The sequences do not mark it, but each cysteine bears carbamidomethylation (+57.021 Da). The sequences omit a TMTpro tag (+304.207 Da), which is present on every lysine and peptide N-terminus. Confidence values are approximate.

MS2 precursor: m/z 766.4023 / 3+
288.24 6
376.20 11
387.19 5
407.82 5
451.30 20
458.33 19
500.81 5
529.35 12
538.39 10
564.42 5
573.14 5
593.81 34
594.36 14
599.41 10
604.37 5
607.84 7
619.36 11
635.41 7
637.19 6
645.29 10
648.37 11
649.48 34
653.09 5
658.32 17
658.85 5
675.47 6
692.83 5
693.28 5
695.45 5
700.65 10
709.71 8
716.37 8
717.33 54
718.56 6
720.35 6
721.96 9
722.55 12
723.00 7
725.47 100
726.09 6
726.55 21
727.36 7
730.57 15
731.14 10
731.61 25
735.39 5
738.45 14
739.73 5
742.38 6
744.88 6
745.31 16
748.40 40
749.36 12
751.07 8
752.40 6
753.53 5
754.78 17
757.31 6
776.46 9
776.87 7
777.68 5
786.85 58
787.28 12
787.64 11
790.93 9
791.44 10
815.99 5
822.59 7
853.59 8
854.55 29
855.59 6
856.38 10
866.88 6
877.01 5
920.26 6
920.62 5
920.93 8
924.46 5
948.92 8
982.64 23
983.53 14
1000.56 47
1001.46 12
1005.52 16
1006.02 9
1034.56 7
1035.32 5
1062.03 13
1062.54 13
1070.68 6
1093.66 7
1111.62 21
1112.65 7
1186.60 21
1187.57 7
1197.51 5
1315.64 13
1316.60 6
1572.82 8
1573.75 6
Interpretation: APDEPWWEQEPVAGLIR
Estimated confidence: 0.99
Alternatives: none close
Monoisotopic mass: 2296.1813 Da | Precursor mass error: +1.7 ppm | Explained intensity: 51% | Source protein: Putative serine/threonine protein kinase (KY5_1818, A0A291Q5Q4) | Measured neutral mass: 2296.185 Da | Order not fixed by the main ion series: P2-E4, P11-V12
Matched peaks:
| m/z | ion |
|---|---|
| 288.24 | y2 |
| 458.33 | y4 |
| 529.35 | y5 |
| 725.47 | y7 |
| 854.55 | y8 |
| 982.64 | y9 |
| 1111.62 | y10 |
| 649.48 | y11++ |
| 742.38 | y12++ |
| 790.93 | y13++ |
| 376.20 | b1 |
| 717.33 | b4 |
| 1000.56 | b6 |
| 1186.60 | b7 |
| 593.81 | b7++ |
| 1315.64 | b8 |
| 658.32 | b8++ |
| 722.55 | b9++ |
| 1572.82 | b10 |
| 786.85 | b10++ |
| 920.62 | b13++ |
| 948.92 | b14++ |
| 1005.52 | b15++ |
| 1062.03 | b16++ |
| 1093.66 | y10-H2O |
| 983.53 | y9 M+1 |
| 1001.46 | b6 M+1 |
| 1112.65 | y10 M+1 |
| 1187.57 | b7 M+1 |
| 1316.60 | b8 M+1 |
| 1573.75 | b10 M+1 |

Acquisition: Sample origin: Streptomyces formicae. The sample: material: whole-cell biomass; medium: SFM agar; time: 5 days growth. The proteins were cleaved with trypsin. MS2 spectra: CID, acquired on Orbitrap Eclipse. Fragment m/z values are accurate only to about 0.5.